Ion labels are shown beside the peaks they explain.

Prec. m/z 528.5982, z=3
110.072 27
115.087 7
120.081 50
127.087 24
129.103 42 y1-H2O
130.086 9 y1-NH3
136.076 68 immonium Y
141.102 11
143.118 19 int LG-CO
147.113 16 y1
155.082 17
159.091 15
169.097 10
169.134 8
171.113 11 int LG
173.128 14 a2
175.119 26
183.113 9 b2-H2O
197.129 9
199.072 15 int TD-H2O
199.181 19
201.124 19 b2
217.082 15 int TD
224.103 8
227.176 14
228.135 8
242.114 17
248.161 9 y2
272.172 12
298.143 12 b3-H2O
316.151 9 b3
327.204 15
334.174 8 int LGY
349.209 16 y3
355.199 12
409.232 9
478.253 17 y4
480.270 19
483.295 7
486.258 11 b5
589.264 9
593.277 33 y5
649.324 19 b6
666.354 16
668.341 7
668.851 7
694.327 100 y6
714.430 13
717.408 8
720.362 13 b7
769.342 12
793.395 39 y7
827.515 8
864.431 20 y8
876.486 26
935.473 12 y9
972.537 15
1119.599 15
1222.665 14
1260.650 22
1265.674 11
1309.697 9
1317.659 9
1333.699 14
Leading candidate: LSDLGYAAVTDETTK (prob. 99%)
Modified residues: none; Molecular formula: C68H110N16O27; Theoretical neutral mass: 1582.7726 Da; Error: +0.1 ppm; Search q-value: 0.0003; From protein: Threonine synthase (thrC, A0A7H8UA91); Protein positions: 323-337; Measured neutral mass: 1582.773 Da

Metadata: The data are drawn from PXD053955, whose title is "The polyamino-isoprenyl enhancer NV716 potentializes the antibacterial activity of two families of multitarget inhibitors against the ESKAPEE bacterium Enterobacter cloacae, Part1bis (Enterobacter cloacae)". Organism(s): Enterobacter cloacae. Proteolytic enzyme: trypsin. Spectra from Q Exactive Plus. The peak lists were processed by MaxQuant, which moves fragments of known charge to their 1+ m/z.